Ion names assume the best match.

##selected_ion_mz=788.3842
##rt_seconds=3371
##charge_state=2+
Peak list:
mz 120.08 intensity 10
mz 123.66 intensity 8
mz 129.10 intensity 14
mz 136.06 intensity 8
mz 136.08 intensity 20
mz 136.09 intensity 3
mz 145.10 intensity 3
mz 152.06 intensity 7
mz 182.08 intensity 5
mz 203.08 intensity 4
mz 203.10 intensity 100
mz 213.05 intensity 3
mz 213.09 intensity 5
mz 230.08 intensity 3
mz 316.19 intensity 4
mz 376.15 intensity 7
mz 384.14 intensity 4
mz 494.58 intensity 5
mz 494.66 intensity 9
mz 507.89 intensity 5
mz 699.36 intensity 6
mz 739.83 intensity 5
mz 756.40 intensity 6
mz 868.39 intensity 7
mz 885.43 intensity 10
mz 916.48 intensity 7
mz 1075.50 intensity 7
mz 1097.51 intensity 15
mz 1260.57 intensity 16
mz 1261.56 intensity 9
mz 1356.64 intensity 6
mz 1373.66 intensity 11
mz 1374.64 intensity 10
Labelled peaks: y2 (203.10); y3 (316.19); b2 (230.08); b6 (699.36); b8 (885.43); b10 (1097.51); b11 (1260.57); b12 (1373.66); PD internal (213.09); PDY internal (376.15); immonium Y (136.08)
Best candidate: DNLDKLGEPDYIPS (secure)
Mods: none
Elemental formula: C69H106N16O26
Calculated mass: 1574.7464 Da
Error: +4.7 ppm
Matched intensity: 58%
Cleavages seen: 6 of 13

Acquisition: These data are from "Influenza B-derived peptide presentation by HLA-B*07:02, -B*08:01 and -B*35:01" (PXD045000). The sample is from Homo sapiens. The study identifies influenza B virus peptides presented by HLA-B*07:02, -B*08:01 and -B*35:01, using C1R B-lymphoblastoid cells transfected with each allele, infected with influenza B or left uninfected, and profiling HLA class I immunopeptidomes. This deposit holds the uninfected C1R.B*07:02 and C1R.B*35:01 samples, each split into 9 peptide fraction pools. Conditions of this sample: strain: C1R.B*35:01; material: B-lymphoblastoid cells; genotype: transfected with HLA-B*35:01; treatment: uninfected; extract: HLA class I peptides immunopurified with W6/32 antibody; fraction: pool 8. Enzyme: none (no digestion step). Which instrument? Q Exactive.